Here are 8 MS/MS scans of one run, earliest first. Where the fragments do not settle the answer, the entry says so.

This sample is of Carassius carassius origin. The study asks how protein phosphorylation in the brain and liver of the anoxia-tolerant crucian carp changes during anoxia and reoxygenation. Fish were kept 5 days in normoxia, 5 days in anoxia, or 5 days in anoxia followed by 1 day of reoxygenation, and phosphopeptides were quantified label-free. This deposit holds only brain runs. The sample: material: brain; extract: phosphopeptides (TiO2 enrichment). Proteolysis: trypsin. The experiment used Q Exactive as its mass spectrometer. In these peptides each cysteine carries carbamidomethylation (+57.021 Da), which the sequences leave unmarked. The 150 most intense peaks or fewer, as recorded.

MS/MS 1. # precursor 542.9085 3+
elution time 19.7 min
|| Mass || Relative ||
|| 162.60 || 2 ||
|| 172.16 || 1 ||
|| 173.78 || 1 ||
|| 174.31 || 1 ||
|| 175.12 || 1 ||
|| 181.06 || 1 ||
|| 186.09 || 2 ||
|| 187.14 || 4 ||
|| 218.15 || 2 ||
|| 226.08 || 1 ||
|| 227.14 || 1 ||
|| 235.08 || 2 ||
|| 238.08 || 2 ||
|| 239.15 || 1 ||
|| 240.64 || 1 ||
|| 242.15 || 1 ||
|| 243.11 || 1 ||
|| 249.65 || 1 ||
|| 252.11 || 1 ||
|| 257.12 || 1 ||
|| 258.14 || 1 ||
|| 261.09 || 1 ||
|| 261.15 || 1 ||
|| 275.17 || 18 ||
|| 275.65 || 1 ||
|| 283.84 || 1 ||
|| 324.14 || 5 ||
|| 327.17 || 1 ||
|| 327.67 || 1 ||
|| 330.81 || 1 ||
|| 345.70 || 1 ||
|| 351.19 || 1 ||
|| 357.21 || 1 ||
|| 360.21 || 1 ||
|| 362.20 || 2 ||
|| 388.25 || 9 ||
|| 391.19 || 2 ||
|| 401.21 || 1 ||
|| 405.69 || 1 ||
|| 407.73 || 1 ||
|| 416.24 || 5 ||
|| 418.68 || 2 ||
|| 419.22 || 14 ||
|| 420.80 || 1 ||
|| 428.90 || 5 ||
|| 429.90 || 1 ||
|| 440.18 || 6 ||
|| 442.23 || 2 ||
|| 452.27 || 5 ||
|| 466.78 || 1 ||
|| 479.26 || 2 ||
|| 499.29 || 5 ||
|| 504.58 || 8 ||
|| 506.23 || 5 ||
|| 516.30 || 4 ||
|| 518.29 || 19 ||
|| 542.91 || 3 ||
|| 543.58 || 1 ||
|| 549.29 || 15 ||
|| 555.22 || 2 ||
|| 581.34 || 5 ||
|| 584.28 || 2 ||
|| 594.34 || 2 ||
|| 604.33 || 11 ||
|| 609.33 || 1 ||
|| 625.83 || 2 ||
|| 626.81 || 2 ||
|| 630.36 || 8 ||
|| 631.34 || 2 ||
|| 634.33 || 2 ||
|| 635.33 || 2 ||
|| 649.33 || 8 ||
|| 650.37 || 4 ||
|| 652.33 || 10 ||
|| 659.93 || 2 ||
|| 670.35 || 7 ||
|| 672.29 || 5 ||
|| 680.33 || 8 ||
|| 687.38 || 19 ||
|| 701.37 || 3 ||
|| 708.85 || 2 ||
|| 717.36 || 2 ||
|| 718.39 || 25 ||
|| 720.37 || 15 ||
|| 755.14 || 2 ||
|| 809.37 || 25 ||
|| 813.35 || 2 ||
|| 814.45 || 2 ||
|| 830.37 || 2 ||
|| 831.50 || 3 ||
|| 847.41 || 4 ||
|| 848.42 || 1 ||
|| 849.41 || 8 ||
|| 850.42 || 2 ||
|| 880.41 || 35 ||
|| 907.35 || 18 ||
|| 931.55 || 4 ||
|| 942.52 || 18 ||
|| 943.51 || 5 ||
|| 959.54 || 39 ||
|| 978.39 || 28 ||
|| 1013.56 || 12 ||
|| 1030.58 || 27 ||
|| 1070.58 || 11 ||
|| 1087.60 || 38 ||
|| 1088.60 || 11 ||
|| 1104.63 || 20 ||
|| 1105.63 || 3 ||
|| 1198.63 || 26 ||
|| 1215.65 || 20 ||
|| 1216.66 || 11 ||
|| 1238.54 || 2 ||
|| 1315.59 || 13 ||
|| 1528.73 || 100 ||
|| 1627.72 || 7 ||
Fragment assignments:
- 275.17: y2 +QK
- 362.20: y3 +S
- 419.22: y4 +G
- 518.29: y5 +V
- 649.33: y6 +M
- 720.37: y7 +A
- 849.41: y8 +E
- 240.64: b4^2
- 324.14: b5^2 +S[+79.9663]
- 907.35: b7 +ME
- 978.39: b8 +A
- 555.22: b9^2 +M
- 258.14: y2-17
- 401.21: y4-18
- 239.15: b2-17
- 549.29: b5-98
- 680.33: b6-98
- 809.37: b7-98
- 880.41: b8-98
- 506.23: b9-98^2
- 584.28: b11-98^2
- 542.91: parent^3
Rank 1: VRSHS[+79.9663]MEAMVGSQK
Posterior probability: 60%
Other possibilities: VRS[+79.9663]HSMEAMVGSQK, probability 40%
Localization is not certain.
Observed mass: 1625.704 Da

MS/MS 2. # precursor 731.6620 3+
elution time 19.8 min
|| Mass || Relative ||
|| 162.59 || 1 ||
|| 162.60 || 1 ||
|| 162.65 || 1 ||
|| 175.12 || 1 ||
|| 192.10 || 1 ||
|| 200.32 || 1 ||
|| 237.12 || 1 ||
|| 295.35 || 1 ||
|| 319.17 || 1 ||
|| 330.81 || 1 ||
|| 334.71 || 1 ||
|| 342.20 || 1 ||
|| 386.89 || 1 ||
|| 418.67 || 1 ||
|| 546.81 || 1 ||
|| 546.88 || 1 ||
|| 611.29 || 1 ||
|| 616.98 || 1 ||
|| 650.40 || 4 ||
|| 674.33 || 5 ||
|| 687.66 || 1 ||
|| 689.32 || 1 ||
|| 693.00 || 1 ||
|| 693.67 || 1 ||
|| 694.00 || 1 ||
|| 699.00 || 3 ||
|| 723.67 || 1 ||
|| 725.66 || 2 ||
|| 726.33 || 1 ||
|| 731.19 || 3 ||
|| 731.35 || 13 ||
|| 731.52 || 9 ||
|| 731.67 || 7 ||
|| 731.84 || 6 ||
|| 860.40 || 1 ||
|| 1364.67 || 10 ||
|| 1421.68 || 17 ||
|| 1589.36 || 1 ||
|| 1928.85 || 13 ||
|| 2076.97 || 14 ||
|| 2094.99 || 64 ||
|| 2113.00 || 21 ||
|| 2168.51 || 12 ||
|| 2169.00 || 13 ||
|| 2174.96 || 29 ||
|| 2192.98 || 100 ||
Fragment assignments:
- 175.12: y1 +R
- 319.17: y3 +SG
- 689.32: y7
- 1421.68: y13
- 1928.85: y17
- 674.33: b6-98
- 237.12: a2
- 699.00: parent-98^3
- 725.66: parent-18^3
- 731.67: parent^3
- 2192.98: parent
Rank 1: YTPSRS[+79.9663]PQTYSRPGSESGR
Posterior probability: 45%
Other possibilities: YT[+79.9663]PSRSPQTYSRPGSESGR, probability 10%; YTPS[+79.9663]RSPQTYSRPGSESGR, probability 5%; another sequence or form, probability 40%
Localization is not certain.
Observed mass: 2191.964 Da

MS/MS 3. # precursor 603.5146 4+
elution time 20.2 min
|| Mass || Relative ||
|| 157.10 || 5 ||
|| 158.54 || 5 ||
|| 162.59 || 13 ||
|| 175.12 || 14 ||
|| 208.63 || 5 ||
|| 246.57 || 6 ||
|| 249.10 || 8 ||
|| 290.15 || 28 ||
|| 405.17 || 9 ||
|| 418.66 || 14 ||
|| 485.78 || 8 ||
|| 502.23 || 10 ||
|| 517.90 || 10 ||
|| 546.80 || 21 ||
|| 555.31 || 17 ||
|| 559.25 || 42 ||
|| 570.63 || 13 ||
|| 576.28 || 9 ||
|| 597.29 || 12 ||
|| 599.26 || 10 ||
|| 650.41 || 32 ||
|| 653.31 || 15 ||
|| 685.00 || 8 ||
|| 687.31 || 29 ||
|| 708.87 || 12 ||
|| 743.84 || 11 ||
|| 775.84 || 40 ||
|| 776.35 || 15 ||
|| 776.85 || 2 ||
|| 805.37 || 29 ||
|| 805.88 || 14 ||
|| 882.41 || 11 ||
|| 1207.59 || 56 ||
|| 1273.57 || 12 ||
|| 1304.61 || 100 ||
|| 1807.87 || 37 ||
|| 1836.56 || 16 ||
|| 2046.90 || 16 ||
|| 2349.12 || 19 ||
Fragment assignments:
- 175.12: y1 +R
- 290.15: y2 +D
- 405.17: y3 +D
- 502.23: y4 +P
- 559.25: y5 +G
- 687.31: y7 +GA
- 1304.61: b12
- 775.84: b14^2 +MD
- 599.26: parent-17^4
Rank 1: KRPWHDGPGTGDMDSSGAGPDDR
Posterior probability: 90%
Other possibilities: none found
Formula: C98H147N33O37S; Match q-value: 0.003; Observed mass: 2410.029 Da

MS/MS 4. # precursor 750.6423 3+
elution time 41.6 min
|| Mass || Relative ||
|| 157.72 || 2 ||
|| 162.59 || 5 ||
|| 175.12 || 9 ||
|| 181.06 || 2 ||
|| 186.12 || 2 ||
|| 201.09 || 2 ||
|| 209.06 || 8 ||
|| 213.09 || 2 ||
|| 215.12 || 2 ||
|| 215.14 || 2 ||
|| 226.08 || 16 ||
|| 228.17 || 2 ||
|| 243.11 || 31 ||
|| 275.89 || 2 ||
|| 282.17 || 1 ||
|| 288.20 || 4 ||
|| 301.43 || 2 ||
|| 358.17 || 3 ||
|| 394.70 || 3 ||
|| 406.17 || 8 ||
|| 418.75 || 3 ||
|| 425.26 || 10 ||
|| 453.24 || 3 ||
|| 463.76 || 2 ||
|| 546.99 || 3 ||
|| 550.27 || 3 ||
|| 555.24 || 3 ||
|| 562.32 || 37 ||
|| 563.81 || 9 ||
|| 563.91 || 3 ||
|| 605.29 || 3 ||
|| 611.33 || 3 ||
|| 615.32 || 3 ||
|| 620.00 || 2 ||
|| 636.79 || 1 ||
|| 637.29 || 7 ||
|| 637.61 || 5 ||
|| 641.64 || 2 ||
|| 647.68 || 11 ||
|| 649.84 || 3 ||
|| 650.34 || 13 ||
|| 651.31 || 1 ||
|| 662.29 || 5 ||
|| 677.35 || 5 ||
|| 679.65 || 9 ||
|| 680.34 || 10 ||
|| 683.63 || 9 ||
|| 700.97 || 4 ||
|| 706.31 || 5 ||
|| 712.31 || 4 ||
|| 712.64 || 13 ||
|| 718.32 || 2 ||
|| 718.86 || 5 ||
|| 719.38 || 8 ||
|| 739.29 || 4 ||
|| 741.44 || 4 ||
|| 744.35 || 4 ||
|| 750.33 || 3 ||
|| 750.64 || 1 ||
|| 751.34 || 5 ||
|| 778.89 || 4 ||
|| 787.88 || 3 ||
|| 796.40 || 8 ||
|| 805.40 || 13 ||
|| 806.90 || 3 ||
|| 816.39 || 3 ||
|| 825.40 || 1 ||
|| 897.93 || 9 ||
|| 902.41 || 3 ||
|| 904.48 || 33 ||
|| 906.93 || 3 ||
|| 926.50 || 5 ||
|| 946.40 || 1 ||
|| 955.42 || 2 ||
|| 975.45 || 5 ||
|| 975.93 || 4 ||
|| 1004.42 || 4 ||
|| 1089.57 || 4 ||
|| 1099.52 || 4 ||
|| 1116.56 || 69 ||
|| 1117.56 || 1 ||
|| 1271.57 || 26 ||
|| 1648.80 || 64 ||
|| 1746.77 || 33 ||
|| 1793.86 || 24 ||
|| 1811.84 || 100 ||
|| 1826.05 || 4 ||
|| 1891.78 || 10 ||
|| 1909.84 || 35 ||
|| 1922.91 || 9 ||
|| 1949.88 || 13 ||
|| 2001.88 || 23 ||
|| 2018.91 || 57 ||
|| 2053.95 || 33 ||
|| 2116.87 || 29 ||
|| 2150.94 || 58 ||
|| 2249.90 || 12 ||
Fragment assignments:
- 175.12: y1 +R
- 288.20: y2 +I
- 425.26: y3 +H
- 562.32: y4 +H
- 677.35: y5 +D
- 805.40: y6 +Q
- 904.48: y7 +V
- 1116.56: y9 +PD
- 615.32: y10^2 +L
- 1004.42: y16^2
- 243.11: b2 +NQ
- 406.17: b3 +Y
- 394.70: y6-17^2
- 1099.52: y9-17
- 550.27: y9-17^2
- 649.84: y11-98^2
- 1746.77: y15-98
- 1909.84: y16-98
- 955.42: y16-98^2
- 226.08: b2-17
- 215.12: a2
- 750.64: parent^3
- 2249.90: parent
- 555.24: internal PDVQD
- 1117.56: y9 isotope
Rank 1: NQYGS[+79.9663]SHS[+79.9663]LPDVQDHHIR
Posterior probability: 60%
Other possibilities: NQYGSS[+79.9663]HS[+79.9663]LPDVQDHHIR, probability 25%; NQYGS[+79.9663]S[+79.9663]HSLPDVQDHHIR, probability 10%
Localization is not certain.
Observed mass: 2248.905 Da

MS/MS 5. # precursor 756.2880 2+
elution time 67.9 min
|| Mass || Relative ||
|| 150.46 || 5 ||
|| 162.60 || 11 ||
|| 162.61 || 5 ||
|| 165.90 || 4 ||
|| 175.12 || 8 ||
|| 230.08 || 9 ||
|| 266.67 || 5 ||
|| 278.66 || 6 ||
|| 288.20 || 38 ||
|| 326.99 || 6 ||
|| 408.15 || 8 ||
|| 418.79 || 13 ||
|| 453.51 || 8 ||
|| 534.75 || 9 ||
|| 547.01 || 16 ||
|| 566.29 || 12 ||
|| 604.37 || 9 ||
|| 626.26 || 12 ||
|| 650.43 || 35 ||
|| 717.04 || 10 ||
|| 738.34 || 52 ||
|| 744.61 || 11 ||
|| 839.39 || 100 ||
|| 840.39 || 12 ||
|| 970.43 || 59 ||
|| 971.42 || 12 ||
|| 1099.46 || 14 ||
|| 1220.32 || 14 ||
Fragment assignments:
- 175.12: y1 +R
- 288.20: y2 +L
- 566.29: y4 +YD
- 738.34: y6 +GD
- 839.39: y7 +T
- 970.43: y8 +M
- 1099.46: y9 +E
Rank 1: SGS[+79.9663]TEMTGDYDLR
Posterior probability: 40%
Other possibilities: S[+79.9663]GSTEMTGDYDLR, probability 40%; SGST[+79.9663]EMTGDYDLR, probability 15%
Localization is not certain.
Observed mass: 1510.561 Da

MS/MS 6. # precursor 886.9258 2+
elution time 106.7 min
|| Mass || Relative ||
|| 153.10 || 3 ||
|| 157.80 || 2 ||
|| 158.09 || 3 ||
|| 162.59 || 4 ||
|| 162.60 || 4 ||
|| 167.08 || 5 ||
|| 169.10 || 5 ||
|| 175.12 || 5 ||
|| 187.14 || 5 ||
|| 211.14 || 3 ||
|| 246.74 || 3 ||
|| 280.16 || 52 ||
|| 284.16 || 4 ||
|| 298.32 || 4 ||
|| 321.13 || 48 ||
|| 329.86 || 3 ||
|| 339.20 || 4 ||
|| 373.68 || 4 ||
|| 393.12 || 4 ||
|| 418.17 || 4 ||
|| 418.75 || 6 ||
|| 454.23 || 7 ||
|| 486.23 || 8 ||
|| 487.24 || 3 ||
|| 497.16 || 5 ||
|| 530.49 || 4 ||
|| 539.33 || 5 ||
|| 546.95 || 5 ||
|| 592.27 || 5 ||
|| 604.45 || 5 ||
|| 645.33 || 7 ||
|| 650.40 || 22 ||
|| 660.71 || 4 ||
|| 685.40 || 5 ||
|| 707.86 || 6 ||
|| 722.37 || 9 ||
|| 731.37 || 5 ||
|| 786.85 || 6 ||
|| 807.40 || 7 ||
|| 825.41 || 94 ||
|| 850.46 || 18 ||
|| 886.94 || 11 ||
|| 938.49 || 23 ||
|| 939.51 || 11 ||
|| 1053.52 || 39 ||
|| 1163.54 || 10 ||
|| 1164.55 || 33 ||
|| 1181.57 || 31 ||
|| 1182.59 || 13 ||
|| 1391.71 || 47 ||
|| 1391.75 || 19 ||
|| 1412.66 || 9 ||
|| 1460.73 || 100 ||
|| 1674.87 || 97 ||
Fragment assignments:
- 486.23: y4
- 825.41: y7 +PEI
- 938.49: y8 +L
- 1053.52: y9 +D
- 1181.57: y10 +Q
- 1391.71: y12 +PL
- 592.27: b5
- 807.40: y7-18
- 1164.55: y10-17
- 1460.73: y13-98
- 284.16: b3-98
- 850.46: b8-98
- 187.14: a2
- 211.14: internal PL
- 339.20: internal PLQ
- 454.23: internal PLQD
- 487.24: y4 isotope
Rank 1: TLS[+79.9663]PLQDLPEIDHSK
Posterior probability: 55%
Other possibilities: T[+79.9663]LSPLQDLPEIDHSK, probability 40%
Localization is not certain.
Observed mass: 1771.837 Da

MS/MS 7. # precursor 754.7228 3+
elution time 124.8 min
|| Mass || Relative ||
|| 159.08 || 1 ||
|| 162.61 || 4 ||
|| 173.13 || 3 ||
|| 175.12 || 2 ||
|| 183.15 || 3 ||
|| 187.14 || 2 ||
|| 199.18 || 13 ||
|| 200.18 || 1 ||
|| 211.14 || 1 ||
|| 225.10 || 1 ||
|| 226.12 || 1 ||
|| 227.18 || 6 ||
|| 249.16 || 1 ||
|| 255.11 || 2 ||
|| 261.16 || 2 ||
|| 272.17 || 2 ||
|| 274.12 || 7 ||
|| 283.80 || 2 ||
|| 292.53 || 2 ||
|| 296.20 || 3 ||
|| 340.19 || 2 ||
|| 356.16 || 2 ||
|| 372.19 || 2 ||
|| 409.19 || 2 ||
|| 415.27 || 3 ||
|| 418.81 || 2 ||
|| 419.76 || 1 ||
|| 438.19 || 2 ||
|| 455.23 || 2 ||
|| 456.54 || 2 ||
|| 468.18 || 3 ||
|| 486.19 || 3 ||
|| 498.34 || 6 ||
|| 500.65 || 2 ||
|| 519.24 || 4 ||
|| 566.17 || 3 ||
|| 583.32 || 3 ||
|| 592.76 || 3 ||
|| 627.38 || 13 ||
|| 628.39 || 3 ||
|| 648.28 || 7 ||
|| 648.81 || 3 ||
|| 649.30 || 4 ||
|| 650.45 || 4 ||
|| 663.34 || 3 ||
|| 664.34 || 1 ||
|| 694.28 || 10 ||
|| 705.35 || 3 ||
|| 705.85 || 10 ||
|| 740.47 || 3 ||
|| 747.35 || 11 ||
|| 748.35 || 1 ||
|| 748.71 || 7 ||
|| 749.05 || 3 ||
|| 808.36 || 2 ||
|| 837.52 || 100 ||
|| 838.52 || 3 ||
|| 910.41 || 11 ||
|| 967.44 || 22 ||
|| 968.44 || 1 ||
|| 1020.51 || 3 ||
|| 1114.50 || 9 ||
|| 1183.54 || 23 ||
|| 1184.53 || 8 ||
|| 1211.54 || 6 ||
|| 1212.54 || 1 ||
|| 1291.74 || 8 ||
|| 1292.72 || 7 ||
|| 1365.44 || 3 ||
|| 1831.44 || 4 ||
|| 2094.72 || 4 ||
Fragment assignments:
- 175.12: y1 +R
- 272.17: y2 +P
- 498.34: y4 +LI
- 627.38: y5 +E
- 740.47: y6 +I
- 837.52: y7 +P
- 1291.74: y12
- 255.11: b3-98
- 664.34: b13-98^2
- 748.71: parent-18^3
- 340.19: internal PIE
- 356.16: internal PSGN
- 455.23: internal PSGNV
- 628.39: y5 isotope
- 749.05: parent-18^3 isotope
- 838.52: y7 isotope
Rank 1: QGS[+79.9663]FTIEKPSGNVPIELIPR
Posterior probability: 55%
Other possibilities: QGSFT[+79.9663]IEKPSGNVPIELIPR, probability 30%
Localization is not certain.
Observed mass: 2261.147 Da

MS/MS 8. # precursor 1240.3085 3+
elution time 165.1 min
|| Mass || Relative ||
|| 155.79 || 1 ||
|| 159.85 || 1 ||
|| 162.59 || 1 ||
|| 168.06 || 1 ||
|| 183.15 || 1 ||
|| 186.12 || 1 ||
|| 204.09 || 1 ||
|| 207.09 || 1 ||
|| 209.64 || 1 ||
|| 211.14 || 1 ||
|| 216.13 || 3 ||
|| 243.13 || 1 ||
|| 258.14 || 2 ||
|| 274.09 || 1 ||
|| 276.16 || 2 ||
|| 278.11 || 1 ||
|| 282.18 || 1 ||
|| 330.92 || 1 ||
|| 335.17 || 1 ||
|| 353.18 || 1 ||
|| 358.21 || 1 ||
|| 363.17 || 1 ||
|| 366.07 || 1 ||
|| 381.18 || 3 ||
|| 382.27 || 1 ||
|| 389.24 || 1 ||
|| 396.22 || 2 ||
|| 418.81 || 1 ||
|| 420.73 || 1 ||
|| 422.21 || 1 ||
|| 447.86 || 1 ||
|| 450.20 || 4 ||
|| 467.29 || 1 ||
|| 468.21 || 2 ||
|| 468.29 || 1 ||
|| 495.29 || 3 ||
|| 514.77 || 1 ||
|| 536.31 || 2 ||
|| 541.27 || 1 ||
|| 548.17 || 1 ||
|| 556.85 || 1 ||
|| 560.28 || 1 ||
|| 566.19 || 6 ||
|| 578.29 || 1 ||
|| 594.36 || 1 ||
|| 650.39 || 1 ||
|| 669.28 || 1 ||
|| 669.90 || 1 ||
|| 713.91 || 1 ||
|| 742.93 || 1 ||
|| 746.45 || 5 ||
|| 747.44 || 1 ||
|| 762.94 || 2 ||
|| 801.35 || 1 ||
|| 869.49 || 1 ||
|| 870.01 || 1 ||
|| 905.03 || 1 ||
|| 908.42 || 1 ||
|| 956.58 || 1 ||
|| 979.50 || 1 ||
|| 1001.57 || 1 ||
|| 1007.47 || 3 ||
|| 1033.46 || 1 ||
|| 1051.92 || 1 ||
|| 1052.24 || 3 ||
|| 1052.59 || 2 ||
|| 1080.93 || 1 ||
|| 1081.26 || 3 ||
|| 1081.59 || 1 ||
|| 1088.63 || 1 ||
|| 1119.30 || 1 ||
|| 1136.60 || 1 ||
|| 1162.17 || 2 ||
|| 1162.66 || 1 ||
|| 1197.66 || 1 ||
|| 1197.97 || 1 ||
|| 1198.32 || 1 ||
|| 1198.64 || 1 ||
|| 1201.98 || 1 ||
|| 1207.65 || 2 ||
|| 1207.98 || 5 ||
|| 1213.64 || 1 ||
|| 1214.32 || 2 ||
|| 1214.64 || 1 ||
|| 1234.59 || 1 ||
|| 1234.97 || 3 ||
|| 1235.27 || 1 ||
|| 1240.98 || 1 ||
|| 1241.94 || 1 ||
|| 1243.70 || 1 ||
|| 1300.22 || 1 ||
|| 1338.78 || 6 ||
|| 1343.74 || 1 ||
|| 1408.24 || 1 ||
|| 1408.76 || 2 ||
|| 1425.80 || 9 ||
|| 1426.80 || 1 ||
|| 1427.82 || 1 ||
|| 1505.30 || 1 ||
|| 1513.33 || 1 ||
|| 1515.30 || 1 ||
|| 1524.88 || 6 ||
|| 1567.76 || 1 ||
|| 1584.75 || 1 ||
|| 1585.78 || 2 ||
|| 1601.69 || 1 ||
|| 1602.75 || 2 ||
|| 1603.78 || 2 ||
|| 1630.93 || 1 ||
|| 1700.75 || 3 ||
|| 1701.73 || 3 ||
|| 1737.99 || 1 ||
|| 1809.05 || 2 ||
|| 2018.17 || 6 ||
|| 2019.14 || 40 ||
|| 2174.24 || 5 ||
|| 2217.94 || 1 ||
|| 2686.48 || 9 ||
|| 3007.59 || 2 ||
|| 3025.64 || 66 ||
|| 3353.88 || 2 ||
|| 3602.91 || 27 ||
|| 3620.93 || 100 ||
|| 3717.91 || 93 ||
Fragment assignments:
- 276.16: y2 +EK
- 389.24: y3 +I
- 536.31: y4 +F
- 746.45: y6 +PL
- 956.58: y8 +PI
- 556.85: y9^2 +R
- 1338.78: y11 +PE
- 669.90: y11^2
- 1425.80: y12 +S
- 1524.88: y13 +V
- 762.94: y13^2
- 1737.99: y15 +NV
- 869.49: y15^2
- 1809.05: y16 +A
- 905.03: y16^2
- 2019.14: y18 +PL
- 1300.22: y23^2
- 2686.48: y24 +S
- 1343.74: y24^2
- 1408.24: y25^2 +E
- 3025.64: y27 +PL
- 1513.33: y27^2
- 3353.88: y30 +LSK
- 366.07: b3 +[-17.0265]-QS[+79.9663]S
- 566.19: b5 +LS
- 1033.46: b9
- 1601.69: b14
- 801.35: b14^2
- 1700.75: b15 +V
- 258.14: y2-18
- 1408.76: y12-17
- 1001.57: y18-17^2
- 3007.59: y27-18
- 381.18: b4-98
- 468.21: b5-98
- 548.17: b5-18
- 1602.75: b15-98
- 1207.65: parent-98^3
- 282.18: internal PLA
- 358.21: internal PLF
- 396.22: internal PLAN
- 495.29: internal PLANV
- 541.27: internal PLESN
- 594.36: internal PLANVV
- 1207.98: parent-98^3 isotope
- 1426.80: y12 isotope
Rank 1: [-17.0265]-QS[+79.9663]SLSKPLESNYFGVPLANVVSPERPIPLFIEK
Posterior probability: 50%
Other possibilities: [-17.0265]-QSS[+79.9663]LSKPLESNYFGVPLANVVSPERPIPLFIEK, probability 35%; [-17.0265]-QSSLS[+79.9663]KPLESNYFGVPLANVVSPERPIPLFIEK, probability 10%
Localization is not certain.
Observed mass: 3717.904 Da